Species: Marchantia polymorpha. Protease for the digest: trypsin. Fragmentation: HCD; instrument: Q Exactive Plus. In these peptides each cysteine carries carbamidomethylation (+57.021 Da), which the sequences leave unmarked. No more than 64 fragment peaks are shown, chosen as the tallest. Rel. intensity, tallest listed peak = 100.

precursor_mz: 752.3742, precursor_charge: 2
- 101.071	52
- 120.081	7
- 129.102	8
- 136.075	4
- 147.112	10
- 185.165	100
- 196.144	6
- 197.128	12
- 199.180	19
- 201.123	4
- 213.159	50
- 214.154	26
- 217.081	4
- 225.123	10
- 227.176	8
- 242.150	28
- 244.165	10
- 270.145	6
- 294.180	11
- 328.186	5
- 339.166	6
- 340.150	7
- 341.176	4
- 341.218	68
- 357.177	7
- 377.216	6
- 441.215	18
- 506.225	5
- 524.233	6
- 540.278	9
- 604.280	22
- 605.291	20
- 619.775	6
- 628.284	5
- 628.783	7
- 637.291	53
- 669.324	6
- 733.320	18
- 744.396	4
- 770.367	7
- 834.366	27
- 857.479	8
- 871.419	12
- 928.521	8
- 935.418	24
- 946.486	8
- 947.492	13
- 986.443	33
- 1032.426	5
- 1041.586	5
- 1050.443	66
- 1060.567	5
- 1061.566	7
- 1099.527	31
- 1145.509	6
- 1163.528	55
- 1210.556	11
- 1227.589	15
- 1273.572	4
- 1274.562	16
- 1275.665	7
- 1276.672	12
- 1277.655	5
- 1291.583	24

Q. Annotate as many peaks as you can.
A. 101.071 (imm(Q)), 120.081 (imm(F)), 129.102 (y1-H2O), 136.075 (imm(Y)), 147.112 (y1), 185.165 (a2), 213.159 (b2), 214.154 (IQ-CO internal), 217.081 (DT internal), 242.150 (IQ internal), 294.180 (y2), 341.218 (b3), 357.177 (QID internal), 377.216 (y3-CH4SO), 441.215 (y3), 540.278 (y4-CH4SO), 604.280 (y4), 637.291 (y10-H2O^2), 669.324 (y5-CH4SO), 733.320 (y5), 770.367 (y6-CH4SO), 834.366 (y6), 871.419 (y7-CH4SO), 935.418 (y7), 986.443 (y8-CH4SO), 1032.426 (y8-H2O), 1050.443 (y8), 1099.527 (y9-CH4SO), 1145.509 (y9-H2O), 1163.528 (y9), 1210.556 (b10), 1227.589 (y10-CH4SO), 1273.572 (y10-H2O), 1274.562 (y10-NH3), 1291.583 (y10)

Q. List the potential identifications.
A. VIQIDTTEYM(+15.99)FK
Est. probability: 0.99

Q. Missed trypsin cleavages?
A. It has none.

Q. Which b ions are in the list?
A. b2, b3 and b10.